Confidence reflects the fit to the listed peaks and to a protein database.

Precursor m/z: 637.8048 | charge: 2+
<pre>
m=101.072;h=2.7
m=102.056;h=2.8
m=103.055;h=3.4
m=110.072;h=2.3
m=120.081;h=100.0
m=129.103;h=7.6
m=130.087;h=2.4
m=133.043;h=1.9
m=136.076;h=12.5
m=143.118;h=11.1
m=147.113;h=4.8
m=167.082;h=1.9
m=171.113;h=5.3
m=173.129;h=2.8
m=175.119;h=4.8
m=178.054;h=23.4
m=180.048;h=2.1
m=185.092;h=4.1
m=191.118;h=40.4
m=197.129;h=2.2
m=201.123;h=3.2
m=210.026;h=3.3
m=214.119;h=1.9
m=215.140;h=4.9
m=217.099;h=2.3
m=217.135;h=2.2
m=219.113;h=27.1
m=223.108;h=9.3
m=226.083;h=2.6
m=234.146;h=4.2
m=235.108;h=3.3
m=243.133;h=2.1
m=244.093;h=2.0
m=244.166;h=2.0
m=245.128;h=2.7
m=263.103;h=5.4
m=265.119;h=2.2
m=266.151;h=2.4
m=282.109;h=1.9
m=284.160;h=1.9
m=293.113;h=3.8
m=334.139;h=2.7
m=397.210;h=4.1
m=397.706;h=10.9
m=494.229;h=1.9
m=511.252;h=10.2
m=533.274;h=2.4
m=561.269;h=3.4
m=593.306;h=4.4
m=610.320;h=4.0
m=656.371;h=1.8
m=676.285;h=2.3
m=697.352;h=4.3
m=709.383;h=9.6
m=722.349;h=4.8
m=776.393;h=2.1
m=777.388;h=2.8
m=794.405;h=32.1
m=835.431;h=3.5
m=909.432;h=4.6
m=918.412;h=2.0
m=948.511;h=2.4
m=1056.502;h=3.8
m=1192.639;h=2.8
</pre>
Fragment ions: Imm-F at 120.081 | y1-H2O at 129.103 | y1-NH3 at 130.087 | Imm-Y at 136.076 | y1 at 147.113 | internal PS-H2O at 167.082 | internal PS at 185.092 | a2 at 191.118 | internal VN at 214.119 | b2 at 219.113 | y2 at 234.146 | internal FD-CO at 235.108 | internal FD at 263.103 | internal PSV-H2O at 266.151 | internal PSV at 284.160 | internal AFD at 334.139 | y3 at 397.210 | y7++ at 397.706 | y4-NH3 at 494.229 | y4 at 511.252 | internal PSVNY at 561.269 | y5 at 610.320 | y6 at 697.352 | y7-H2O at 776.393 | y7 at 794.405 | y8 at 909.432 | y9 at 1056.502
Proposed peptide: FAFDPSVNYSK, probability 0.99
Formula: C60H83N13O18
Precursor error: -2.2 ppm
Matched intensity: 67%
Bonds covered: 9 of 10
Source protein: E3 ubiquitin-protein ligase TRIM22 (TRIM22, Q8IYM9)
Protein positions: 386-396
Order not fixed by the main ion series: F1-A2

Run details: Sample: Homo sapiens. Sample conditions: material: colon tissue; method: LC-MS/MS, Q Exactive HF. Fragmentation used: HCD.